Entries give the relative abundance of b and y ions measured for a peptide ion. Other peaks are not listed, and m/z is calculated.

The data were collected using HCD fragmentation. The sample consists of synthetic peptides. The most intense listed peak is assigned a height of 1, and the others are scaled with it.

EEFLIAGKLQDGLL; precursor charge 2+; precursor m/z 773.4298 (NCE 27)
132.102;0.06 y1 | 245.186;0.10 y2 | 259.092;0.49 b2 | 302.207;0.02 y3
406.161;0.81 b3 | 417.234;0.03 y4 | 514.311;0.02 y10^2+ | 519.245;0.60 b4
545.293;0.07 y5 | 622.830;0.02 b11^2+ | 632.329;0.23 b5 | 651.340;0.11 b12^2+
658.377;0.06 y6 | 703.366;0.13 b6 | 707.882;0.02 b13^2+ | 760.388;0.02 b7
786.472;0.07 y7 | 843.493;0.61 y8 | 888.483;0.02 b8 | 914.531;1.00 y9
1001.567;0.06 b9 | 1027.615;0.51 y10 | 1129.625;0.09 b10 | 1140.699;0.13 y11
1244.652;0.04 b11 | 1287.767;0.06 y12 | 1301.674;0.15 b12 | 1414.758;0.03 b13

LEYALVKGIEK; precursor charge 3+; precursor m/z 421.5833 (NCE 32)
147.113;0.42 y1 | 243.134;0.44 b2 | 276.155;0.24 y2 | 287.682;0.04 y5^2+
337.216;0.07 y6^2+ | 389.239;0.10 y3 | 393.758;0.37 y7^2+ | 406.197;0.04 b3
429.276;0.58 y8^2+ | 446.261;0.80 y4 | 477.234;0.12 b4 | 510.808;0.51 y9^2+
574.356;1.00 y5 | 673.424;0.98 y6 | 786.508;0.88 y7 | 857.545;0.84 y8
874.503;0.10 b8 | 1020.609;0.02 y9

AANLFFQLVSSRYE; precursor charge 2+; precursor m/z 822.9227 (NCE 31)
143.081;0.09 b2 | 257.124;0.71 b3 | 370.208;0.33 b4 | 467.225;0.07 y3
517.277;0.16 b5 | 554.257;0.16 y4 | 641.289;0.55 y5 | 664.345;0.07 b6
740.357;0.52 y6 | 792.404;0.05 b7 | 853.441;0.42 y7 | 905.488;0.07 b8
981.500;0.58 y8 | 1004.556;0.02 b9 | 1128.568;1.00 y9 | 1275.637;0.68 y10
1388.721;0.10 y11

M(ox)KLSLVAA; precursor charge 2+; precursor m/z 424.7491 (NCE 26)
161.092;0.99 y2 | 260.160;0.04 y3 | 276.138;0.08 b2 | 295.173;0.03 b5^2+
344.707;0.06 b6^2+ | 380.225;0.04 b7^2+ | 389.222;0.07 b3 | 476.254;0.04 b4
589.338;0.73 b5 | 688.406;1.00 b6 | 759.443;0.17 b7

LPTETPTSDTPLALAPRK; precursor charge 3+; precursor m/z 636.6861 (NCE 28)
211.144;0.24 b2 | 292.698;0.02 y5^2+ | 312.192;0.06 b3 | 328.216;0.10 y6^2+
384.758;0.02 y7^2+ | 400.267;0.31 y3 | 433.285;0.89 y8^2+ | 441.234;0.11 b4
471.304;0.50 y4 | 483.808;0.16 y9^2+ | 542.282;0.29 b5 | 584.388;0.62 y5
635.362;0.03 y12^2+ | 655.425;0.76 y6 | 683.888;1.00 y13^2+ | 734.412;0.43 y14^2+
740.383;0.08 b7 | 768.509;0.30 y7 | 798.933;0.22 y15^2+ | 827.415;0.03 b8
849.457;0.46 y16^2+ | 865.562;0.62 y8 | 897.983;0.17 y17^2+ | 942.441;0.27 b9
966.609;0.05 y9 | 1043.489;0.42 b10 | 1168.668;0.03 y11 | 1253.626;0.04 b12
1324.663;0.02 b13

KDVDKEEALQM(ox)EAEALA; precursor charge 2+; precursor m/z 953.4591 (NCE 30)
203.139;0.27 y2 | 244.129;0.17 b2 | 274.176;0.04 y3 | 343.198;0.17 b3
403.219;0.04 y4 | 458.225;0.40 b4 | 578.796;0.08 b10^2+ | 586.320;0.21 b5
652.314;0.19 b11^2+ | 715.362;0.19 b6 | 716.835;0.44 b12^2+ | 750.334;0.04 y7
752.353;0.62 b13^2+ | 816.875;0.94 b14^2+ | 844.405;0.42 b7 | 852.393;1.00 b15^2+
908.935;0.42 b16^2+ | 915.442;0.46 b8 | 1028.526;0.60 b9 | 1156.584;0.31 b10
1303.620;0.08 b11 | 1432.662;0.04 b12

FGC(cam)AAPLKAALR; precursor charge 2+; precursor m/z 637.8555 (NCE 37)
175.119;0.13 y1 | 205.097;0.06 b2 | 288.203;0.02 y2 | 359.240;0.04 y3
365.128;0.20 b3 | 384.758;0.10 y7^2+ | 420.277;0.05 y8^2+ | 430.277;0.11 y4
436.165;0.04 b4 | 455.795;0.01 y9^2+ | 507.202;0.01 b5 | 535.811;0.04 y10^2+
558.372;0.12 y5 | 564.321;0.05 y11^2+ | 671.456;0.07 y6 | 768.509;1.00 y7
839.546;0.28 y8 | 910.583;0.22 y9 | 1070.614;0.04 y10 | 1127.635;0.05 y11

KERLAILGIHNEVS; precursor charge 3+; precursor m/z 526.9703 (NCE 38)
106.050;0.92 y1 | 205.118;0.19 y2 | 207.627;0.01 b3^2+ | 258.145;0.01 b2
264.169;0.03 b4^2+ | 299.687;0.26 b5^2+ | 356.229;0.48 b6^2+ | 378.188;0.01 y7^2+
412.771;0.22 b7^2+ | 414.246;0.09 b3 | 441.282;0.30 b8^2+ | 497.824;0.52 b9^2+
566.353;1.00 b10^2+ | 585.263;0.11 y5 | 598.367;0.58 b5 | 623.375;0.80 b11^2+
687.896;0.58 b12^2+ | 711.451;0.53 b6 | 755.368;0.08 y7 | 824.535;0.11 b7
868.452;0.05 y8 | 881.557;0.34 b8 | 994.641;0.49 b9 | 1131.700;0.03 b10

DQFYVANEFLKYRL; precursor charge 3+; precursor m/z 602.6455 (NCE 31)
244.093;1.00 b2 | 288.203;0.07 y2 | 391.161;0.18 b3 | 420.261;0.03 y6^2+
451.266;0.16 y3 | 484.782;0.04 y7^2+ | 541.803;0.15 y8^2+ | 554.225;0.02 b4
577.322;0.62 y9^2+ | 579.361;0.17 y4 | 626.856;0.73 y10^2+ | 692.445;0.14 y5
708.388;0.63 y11^2+ | 724.330;0.02 b6 | 781.922;0.54 y12^2+ | 839.514;0.19 y6
968.556;0.09 y7 | 1082.599;0.14 y8 | 1153.636;0.25 y9 | 1252.705;0.10 y10

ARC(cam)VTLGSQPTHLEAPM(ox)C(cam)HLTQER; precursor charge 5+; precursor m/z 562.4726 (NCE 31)
175.119;0.29 y1 | 194.592;0.05 b3^2+ | 228.146;0.12 b2 | 244.126;0.07 b4^2+
294.650;0.66 b5^2+ | 304.162;0.07 y2 | 388.176;0.32 b3 | 392.209;0.10 y6^2+
432.220;0.07 y3 | 472.224;0.12 y7^2+ | 487.245;0.59 b4 | 533.268;0.44 y4
541.275;0.05 b15^3+ | 545.742;0.05 y8^2+ | 546.589;0.39 y13^3+ | 580.271;0.10 y14^3+
588.292;1.00 b5 | 594.268;0.51 y9^2+ | 612.622;0.78 y15^3+ | 629.787;0.29 y10^2+
646.352;0.37 y5 | 655.309;0.02 y16^3+ | 675.982;0.05 b18^3+ | 684.319;0.15 y17^3+
694.308;0.17 y11^2+ | 701.376;0.24 b6 | 703.326;1.00 y18^3+ | 741.021;0.22 y19^3+
750.850;0.24 y12^2+ | 758.398;0.17 b7 | 783.411;0.17 y6 | 819.380;0.20 y13^2+
845.430;0.05 b8 | 869.904;0.05 y14^2+ | 918.430;0.32 y15^2+ | 943.441;0.10 y7
1171.589;0.05 b11 | 1187.530;0.10 y9 | 1258.567;0.05 y10

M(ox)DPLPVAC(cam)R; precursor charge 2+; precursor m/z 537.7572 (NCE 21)
175.119;0.02 y1 | 263.070;0.70 b2 | 301.658;0.04 y5^2+ | 335.150;0.04 y2
360.122;0.08 b3 | 406.187;0.09 y3 | 406.726;0.49 y7^2+ | 464.239;0.01 y8^2+
473.206;0.43 b4 | 505.255;0.03 y4 | 570.259;0.01 b5 | 602.308;1.00 y5
669.328;0.05 b6 | 715.392;0.05 y6 | 740.365;0.02 b7 | 812.445;0.89 y7
900.395;0.01 b8 | 927.472;0.04 y8

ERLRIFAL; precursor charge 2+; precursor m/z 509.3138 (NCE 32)
132.102;0.62 y1 | 203.139;0.34 y2 | 278.172;0.19 b4^2+ | 286.151;0.07 b2
334.714;0.07 b5^2+ | 408.248;0.14 b6^2+ | 443.767;0.31 b7^2+ | 444.793;1.00 y7^2+
619.393;0.11 y5 | 732.477;0.30 y6

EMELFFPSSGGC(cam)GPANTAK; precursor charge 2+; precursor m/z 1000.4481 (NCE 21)
147.113;0.02 y1 | 218.150;0.02 y2 | 261.090;0.02 b2 | 319.198;0.03 y3
390.133;0.09 b3 | 433.241;0.02 y4 | 503.217;0.10 b4 | 601.330;0.02 y6
602.275;0.08 y13^2+ | 650.285;0.23 b5 | 658.352;0.04 y7 | 675.809;0.11 y14^2+
749.343;0.03 y15^2+ | 797.354;0.34 b6 | 805.885;0.05 y16^2+ | 818.383;0.01 y8
870.406;0.03 y17^2+ | 875.404;0.03 y9 | 894.407;0.01 b7 | 932.425;0.07 y10
1019.457;0.04 y11 | 1068.471;0.01 b9 | 1106.490;0.04 y12 | 1203.542;1.00 y13
1350.611;0.31 y14 | 1497.679;0.10 y15 | 1610.763;0.01 y16

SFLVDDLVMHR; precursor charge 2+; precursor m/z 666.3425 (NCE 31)
175.119;0.14 y1 | 235.108;0.88 b2 | 312.178;0.13 y2 | 328.189;0.06 y5^2+
348.192;0.64 b3 | 385.703;0.02 y6^2+ | 443.218;0.39 y3 | 447.260;0.07 b4
492.750;0.16 y8^2+ | 542.287;0.21 y4 | 549.292;0.30 y9^2+ | 562.287;0.02 b5
622.826;0.05 y10^2+ | 655.371;0.23 y5 | 677.314;0.03 b6 | 770.398;0.30 y6
790.398;0.02 b7 | 885.425;1.00 y7 | 889.467;0.01 b8 | 984.493;0.70 y8
1097.577;0.31 y9